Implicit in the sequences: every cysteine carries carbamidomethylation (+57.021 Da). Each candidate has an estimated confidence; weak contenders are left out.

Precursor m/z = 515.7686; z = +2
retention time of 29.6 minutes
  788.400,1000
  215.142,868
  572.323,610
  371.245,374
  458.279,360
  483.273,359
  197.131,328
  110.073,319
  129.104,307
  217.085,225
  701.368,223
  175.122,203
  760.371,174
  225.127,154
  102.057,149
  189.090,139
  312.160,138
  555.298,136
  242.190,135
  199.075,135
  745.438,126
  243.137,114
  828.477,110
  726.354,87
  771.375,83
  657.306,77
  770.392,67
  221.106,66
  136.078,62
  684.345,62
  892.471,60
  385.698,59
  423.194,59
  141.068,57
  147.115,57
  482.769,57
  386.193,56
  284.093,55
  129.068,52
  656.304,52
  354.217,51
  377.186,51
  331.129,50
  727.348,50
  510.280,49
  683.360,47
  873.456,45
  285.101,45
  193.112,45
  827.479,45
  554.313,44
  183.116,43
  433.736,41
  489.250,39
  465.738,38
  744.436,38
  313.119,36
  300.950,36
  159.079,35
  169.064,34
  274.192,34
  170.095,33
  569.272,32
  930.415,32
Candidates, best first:
1. ELSENSPVR, 0.99
Modified residues: none
Chemical formula: C42H71N13O17
Calculated mass: 1029.5091 Da
Error: +13.1 ppm
Intensity explained: 66%
Protein: Chorismate synthase (aroC, A0A2R8A3T9)
Location: 182-190
Residues whose order the peaks leave open: E1-L2
Assigned peaks:
  788.400,1000 "y7"
  215.142,868 "a2"
  572.323,610 "y5"
  371.245,374 "y3"
  458.279,360 "y4"
  483.273,359 "unknown"
  197.131,328 "int(PV)"
  110.073,319 "unknown"
  129.104,307 "unknown"
  217.085,225 "int(SE)"
  701.368,223 "y6"
  175.122,203 "y1"
  760.371,174 "unknown"
  225.127,154 "b2-H2O"
  102.057,149 "a1"
  189.090,139 "int(SE-CO)"
  312.160,138 "b3-H2O"
  555.298,136 "y5-NH3"
  242.190,135 "unknown"
  199.075,135 "int(SE-H2O)"
  745.438,126 "unknown"
  243.137,114 "b2"
  828.477,110 "unknown"
  726.354,87 "unknown"
  771.375,83 "y7-NH3"
  657.306,77 "unknown"
  770.392,67 "y7-H2O"
  221.106,66 "unknown"
  136.078,62 "unknown"
  684.345,62 "y6-NH3"
  892.471,60 "unknown"
  385.698,59 "y7-H2O²⁺"
  423.194,59 "unknown"
  141.068,57 "unknown"
  147.115,57 "unknown"
  482.769,57 "unknown"
  386.193,56 "y7-NH3²⁺"
  284.093,55 "unknown"
  129.068,52 "unknown"
  656.304,52 "unknown"
  354.217,51 "y3-NH3"
  377.186,51 "unknown"
  331.129,50 "int(SEN)"
  727.348,50 "unknown"
  510.280,49 "unknown"
  683.360,47 "y6-H2O"
  873.456,45 "unknown"
  285.101,45 "unknown"
  193.112,45 "unknown"
  827.479,45 "unknown"
  554.313,44 "y5-H2O"
  183.116,43 "unknown"
  433.736,41 "unknown"
  489.250,39 "unknown"
  465.738,38 "unknown"
  744.436,38 "unknown"
  313.119,36 "int(SEN-H2O)"
  300.950,36 "unknown"
  159.079,35 "unknown"
  169.064,34 "unknown"
  274.192,34 "y2"
  170.095,33 "unknown"
  569.272,32 "unknown"
  930.415,32 "unknown"

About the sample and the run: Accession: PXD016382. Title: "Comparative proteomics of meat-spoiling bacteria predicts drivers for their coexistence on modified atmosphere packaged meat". Sample conditions: material: bacterial cells; medium: meat simulation medium; time: exponential growth phase. The sample was digested using trypsin. These are HCD spectra acquired on Q Exactive HF-X.